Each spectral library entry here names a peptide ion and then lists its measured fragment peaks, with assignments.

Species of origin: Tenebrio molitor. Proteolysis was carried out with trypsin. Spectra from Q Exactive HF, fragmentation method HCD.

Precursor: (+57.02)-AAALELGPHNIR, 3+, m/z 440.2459
136.076 : 999
120.081 : 642
129.102 : 633
143.118 : 614
147.113 : 613
693.380 : 612 = y6+
172.108 : 594 = a2+
200.139 : 451
249.160 : 450
175.119 : 414 = y1+
157.134 : 359
244.166 : 350
185.128 : 314
130.086 : 294
806.464 : 291 = y7+
636.357 : 289 = y5+
418.771 : 266
935.504 : 227 = y8+
251.102 : 222
267.149 : 221
650.388 : 219
155.081 : 200
347.193 : 193 = y6++
403.736 : 192 = y7++
147.077 : 186
200.104 : 184 = b2+
294.181 : 175
127.087 : 174
215.139 : 174
292.130 : 171
173.128 : 166
602.329 : 160
703.407 : 158
110.072 : 154 = Imm-H
601.308 : 150
155.118 : 150
459.250 : 146 = b9++
183.113 : 143
204.134 : 127
243.134 : 126
555.364 : 126
129.066 : 125 = b1+
246.181 : 124
590.325 : 123
678.396 : 110
318.682 : 110 = y5++
345.225 : 108
158.092 : 102 = y1-NH3+
115.087 : 101
707.400 : 100
277.156 : 99
560.318 : 99 = y10++
382.212 : 98
314.172 : 97 = ALE internal
331.098 : 96
468.256 : 93 = y8++
171.113 : 93
197.129 : 90
201.123 : 89
288.206 : 87 = y2+
402.245 : 86 = y3+
344.144 : 86
592.348 : 86
283.141 : 83
Confidence: highly likely

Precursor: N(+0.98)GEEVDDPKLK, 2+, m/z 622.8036
377.182 : 999
485.345 : 998 = y4+
214.119 : 839
579.352 : 463
715.399 : 384 = y6+
246.181 : 381
409.245 : 367
129.103 : 357 = y1-H2O+
147.113 : 355 = y1+
814.467 : 344 = y7+
226.155 : 320 = PK internal
302.098 : 316 = b3+
136.076 : 277
431.141 : 245 = b4+
943.511 : 227 = y8+
173.056 : 225 = b2+
349.187 : 162
334.176 : 151
260.197 : 148 = y2+
508.314 : 142
130.086 : 140 = y1-NH3+
600.373 : 135 = y5+
187.071 : 125 = GE internal
339.239 : 122 = PKL internal
413.130 : 121 = b4-H2O+
173.128 : 117
145.061 : 117 = a2+
284.088 : 117 = b3-H2O+
259.092 : 102 = EE internal
476.250 : 99
605.340 : 95
274.103 : 87 = a3+
175.119 : 84
235.144 : 83
263.140 : 79
186.124 : 78
127.051 : 75
241.082 : 72 = EE-H2O internal
159.077 : 70 = GE-CO internal
569.293 : 70
256.093 : 66
201.123 : 65
925.503 : 59 = y8-H2O+
467.334 : 55 = y4-H2O+
502.215 : 52 = a5+
530.211 : 52 = b5+
316.114 : 50 = GEE internal
228.171 : 46
668.364 : 45
527.776 : 45 = y9-H2O++
385.136 : 43
760.258 : 43 = b7+
388.292 : 42 = y3+
1019.470 : 42
403.146 : 42 = a4+
780.867 : 41
242.186 : 38 = y2-H2O+
360.156 : 36
645.238 : 35 = b6+
463.255 : 35 = y8-H2O++
238.082 : 34
565.286 : 33 = y10++
485.187 : 33
395.115 : 32
Confidence: almost certain

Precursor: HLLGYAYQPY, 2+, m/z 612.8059
279.134 : 999 = y2+
891.512 : 704
136.076 : 461 = Imm-Y
173.129 : 360
890.510 : 308
655.357 : 289 = b6+
984.549 : 284
201.124 : 233
120.081 : 231
541.348 : 227
770.416 : 224
794.460 : 206
214.155 : 186
1022.548 : 179
446.261 : 178
183.113 : 173
251.150 : 163 = b2+
428.263 : 141
196.145 : 133
793.456 : 123
110.072 : 120 = Imm-H
175.119 : 118
129.102 : 112
707.428 : 112
346.223 : 109 = b3-H2O+
584.323 : 95 = b5+
182.081 : 86 = y1+
223.156 : 85 = a2+
818.418 : 82 = b7+
197.129 : 81
790.423 : 81 = a7+
946.483 : 80 = b8+
604.346 : 80
1023.537 : 78
706.430 : 77
445.759 : 76
883.505 : 75
627.362 : 74 = a6+
537.318 : 70
556.324 : 69 = a5+
157.097 : 65
875.464 : 64
477.228 : 64
187.144 : 62
536.321 : 60
804.430 : 58
326.171 : 57
327.205 : 56
577.303 : 55
292.129 : 53 = GYA internal
835.449 : 53
261.156 : 52
576.300 : 52
242.150 : 50
833.392 : 50
325.186 : 49
437.253 : 47
473.283 : 47
314.154 : 46
364.234 : 46 = b3+
224.140 : 46
200.140 : 46
181.097 : 45
389.183 : 44 = y3-H2O+
Confidence: almost certain

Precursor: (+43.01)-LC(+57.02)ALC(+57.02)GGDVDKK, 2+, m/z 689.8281
747.382 : 999
775.406 : 659
534.264 : 584
647.347 : 578
129.102 : 572 = a1+
888.489 : 567
463.225 : 556
136.076 : 519
120.081 : 437
878.405 : 437 = y8+
198.087 : 413
133.043 : 350 = Imm-C(cam)
346.123 : 339
297.155 : 333
388.164 : 332 = b3+
456.172 : 319
175.119 : 312
328.113 : 305
474.183 : 302
147.113 : 302 = y1+
1062.522 : 290 = y10+
644.340 : 288
718.376 : 284 = y7+
872.449 : 281
991.487 : 280 = y9+
317.127 : 261 = b2+
1048.464 : 226
587.267 : 213
216.098 : 197
773.381 : 196
345.159 : 195
171.076 : 191
275.207 : 188 = y2+
311.172 : 182
226.118 : 179
200.016 : 172
230.113 : 170
860.473 : 170
130.086 : 162 = y1-NH3+
227.066 : 152
901.393 : 148
143.118 : 141
189.087 : 139
340.124 : 132
1016.549 : 131
933.489 : 124
611.781 : 122 = y11++
432.257 : 114
143.082 : 113
406.205 : 110
874.345 : 109
319.169 : 106
232.074 : 106
130.066 : 106
199.992 : 105
110.072 : 105
753.330 : 103
199.071 : 101
758.380 : 94
458.164 : 93
131.118 : 93
327.128 : 93
262.150 : 90
985.530 : 90
Confidence: highly likely